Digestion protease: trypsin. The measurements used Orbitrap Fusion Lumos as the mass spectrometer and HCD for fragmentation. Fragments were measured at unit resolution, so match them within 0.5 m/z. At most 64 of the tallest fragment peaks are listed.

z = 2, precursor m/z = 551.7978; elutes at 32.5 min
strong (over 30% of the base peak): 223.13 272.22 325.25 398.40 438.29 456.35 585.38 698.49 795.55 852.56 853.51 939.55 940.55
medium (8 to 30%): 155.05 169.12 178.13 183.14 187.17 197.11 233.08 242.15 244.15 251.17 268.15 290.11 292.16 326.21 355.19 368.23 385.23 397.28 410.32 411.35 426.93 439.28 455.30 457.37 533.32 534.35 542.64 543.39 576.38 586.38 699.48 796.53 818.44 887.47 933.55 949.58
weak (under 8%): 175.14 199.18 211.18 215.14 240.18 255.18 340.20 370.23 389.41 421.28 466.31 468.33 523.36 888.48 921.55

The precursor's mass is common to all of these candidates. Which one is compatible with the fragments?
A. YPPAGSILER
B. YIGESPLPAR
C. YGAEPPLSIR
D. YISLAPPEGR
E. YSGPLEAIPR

Answer E: YSGPLEAIPR. Matched ions (b and y): 3 for A, 4 for B, 5 for C, 3 for D and 12 for E.

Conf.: 99%
Ion assignments: 175.14 y1, 223.13 a2, 233.08 b2-H2O, 251.17 b2, 255.18 y2-NH3, 272.22 y2, 290.11 b3-H2O, 385.23 y3, 389.41 y7-H2O++, 398.40 y7++, 426.93 y8++, 438.29 y4-H2O, 456.35 y4, 457.37 y4 iso1, 585.38 y5, 586.38 y5 iso1, 698.49 y6, 699.48 y6 iso1, 795.55 y7, 796.53 y7 iso1, 852.56 y8, 853.51 y8 iso1, 921.55 y9-H2O, 939.55 y9, 940.55 y9 iso1